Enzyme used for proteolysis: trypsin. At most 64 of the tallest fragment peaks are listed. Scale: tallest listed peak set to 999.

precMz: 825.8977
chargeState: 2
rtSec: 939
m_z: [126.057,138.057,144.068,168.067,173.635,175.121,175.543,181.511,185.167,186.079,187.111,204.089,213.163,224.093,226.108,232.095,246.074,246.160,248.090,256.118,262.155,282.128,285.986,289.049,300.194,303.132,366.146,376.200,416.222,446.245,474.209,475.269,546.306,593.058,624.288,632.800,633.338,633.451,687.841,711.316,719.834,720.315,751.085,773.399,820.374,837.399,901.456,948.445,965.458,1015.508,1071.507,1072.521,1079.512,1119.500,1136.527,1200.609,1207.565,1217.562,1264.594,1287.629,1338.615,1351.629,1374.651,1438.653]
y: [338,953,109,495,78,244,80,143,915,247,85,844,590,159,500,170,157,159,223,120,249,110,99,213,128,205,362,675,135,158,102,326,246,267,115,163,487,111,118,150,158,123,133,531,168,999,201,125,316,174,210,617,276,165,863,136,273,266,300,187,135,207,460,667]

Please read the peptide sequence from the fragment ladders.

For the precursor at m/z 825.8977 in charge state 2+, the neutral mass is 1649.781 Da.

y ladder as read from the C-terminus, with water plus a proton (19.018) as the base:
y1 175.121: +156.103 = R
y2 262.155: +87.034 = S
y3 376.200: +114.045 = N
y4 475.269: +99.069 = V
y5 546.306: +71.037 = A
y6 633.338: +87.032 = S
y8 837.399: +204.061 = a gap that could be C + T, or G + M(+15.99)
y9 965.458: +128.059 = Q
y10 1079.512: +114.054 = N
y11 1136.527: +57.015 = G
y12 1207.565: +71.038 = A
y13 1264.594: +57.029 = G
y14 1351.629: +87.035 = S
y15 1438.653: +87.024 = S
MH+ minus the last y ion: 212.14 = a gap that could be L/I + V

b series from the N-terminal end, starting value H+ (1.007):
b2 213.163: +212.156 = a gap that could be L/I + V
b3 300.194: +87.031 = S

From these steps alone: <gap 212.156>SSGAGNQ<gap 204.061>SAVNSR.

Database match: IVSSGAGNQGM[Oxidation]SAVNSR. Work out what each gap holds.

- IV: calculated 212.152, observed 212.156
- GM[Oxidation]: calculated 204.057, observed 204.061
Total: 1649.779 Da calculated, 1649.781 Da from the precursor.

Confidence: 99%
Peak labels: y8 (837.40), a2 (185.17), y11 (1136.53), y3 (376.20), y15 (1438.65), y11-64 (1072.52), b2 (213.16), y8-64 (773.40), y6 (633.34), y15-64 (1374.65), y4 (475.27), y9 (965.46), y13 (1264.59), y10 (1079.51), y12 (1207.57), y2 (262.16), y5 (546.31), y1 (175.12), y14 (1351.63), int SSGA (303.13), y9-64 (901.46), y14-64 (1287.63), y10-64 (1015.51), int SSG (232.10), y8-17 (820.37), y11-17 (1119.50), y13^2+ (632.80), y15^2+ (719.83), y15-17^2+ (711.32), b3 (300.19), y9-17 (948.45), y13-17^2+ (624.29), int VS (187.11)